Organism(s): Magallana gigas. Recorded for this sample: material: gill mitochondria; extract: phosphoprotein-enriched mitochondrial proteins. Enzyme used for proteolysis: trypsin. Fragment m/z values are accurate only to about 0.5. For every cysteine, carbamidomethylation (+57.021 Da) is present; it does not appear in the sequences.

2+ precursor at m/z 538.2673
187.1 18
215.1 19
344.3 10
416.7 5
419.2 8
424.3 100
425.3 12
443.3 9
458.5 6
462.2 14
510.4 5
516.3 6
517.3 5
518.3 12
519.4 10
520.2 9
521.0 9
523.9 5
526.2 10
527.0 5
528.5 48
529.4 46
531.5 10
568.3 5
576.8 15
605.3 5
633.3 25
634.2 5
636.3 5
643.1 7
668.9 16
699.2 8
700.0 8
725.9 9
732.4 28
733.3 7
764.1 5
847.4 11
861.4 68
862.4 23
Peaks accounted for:
a2	187.1
b2	215.1
b3	344.3
y3	419.2
b4	443.3
y4	518.3
y5	633.3
y5 M+1	634.2
y6	732.4
y6 M+1	733.3
y7	861.4
y7 M+1	862.4
Best candidate: TLEVDVEDR
Conf.: firm, 99%
Competing matches: nothing close
Monoisotopic mass: 1074.5193 Da
Mass error: +0.7 ppm
Intensity explained: 37%
Cleavages seen: 5 of 8
Measured neutral mass: 1074.520 Da